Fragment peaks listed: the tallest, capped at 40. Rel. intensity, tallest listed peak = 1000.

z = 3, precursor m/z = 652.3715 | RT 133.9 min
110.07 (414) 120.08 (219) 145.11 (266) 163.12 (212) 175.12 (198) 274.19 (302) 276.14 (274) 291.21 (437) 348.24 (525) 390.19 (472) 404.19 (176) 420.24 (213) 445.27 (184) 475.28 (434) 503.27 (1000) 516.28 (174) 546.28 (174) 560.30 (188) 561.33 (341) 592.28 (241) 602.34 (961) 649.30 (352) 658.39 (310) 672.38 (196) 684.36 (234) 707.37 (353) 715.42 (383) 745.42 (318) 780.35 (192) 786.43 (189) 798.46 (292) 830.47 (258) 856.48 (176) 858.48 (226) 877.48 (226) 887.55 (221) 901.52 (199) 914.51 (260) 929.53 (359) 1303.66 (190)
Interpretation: (itraq4)-MNIVPVITLDGPGGVGK(itraq4) [99%]
Mods: an iTRAQ 4-plex tag on the N-terminus and an iTRAQ 4-plex tag on K17
Monoisotopic mass: 1954.1165 Da
Mass error: -12.2 ppm
Explained intensity: 44%
Cleavages seen: 8 of 16
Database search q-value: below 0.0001
Residues whose order the peaks leave open: M1-N2, P5-V6, I7-D10, P12-V15
Fragment matches:
- 145.11: whole tag
- 274.19: y1-NH3
- 291.21: y1
- 348.24: y2
- 390.19: b2
- 475.28: a3
- 503.27: b3
- 602.34: b4
- 658.39: y6
- 715.42: y7
- 798.46: b6

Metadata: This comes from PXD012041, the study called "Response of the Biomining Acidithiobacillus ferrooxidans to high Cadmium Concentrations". Source organism: Acidithiobacillus ferrooxidans ATCC 53993. Conditions of this sample: strain: ATCC 53993; material: cells; itraq mix: control (114), adapted to 100 mM CdSO4 (115), 60 min shock in 75 mM CdSO4 (116). Digestion protease: trypsin. Mass spectrometer: TripleTOF 5600.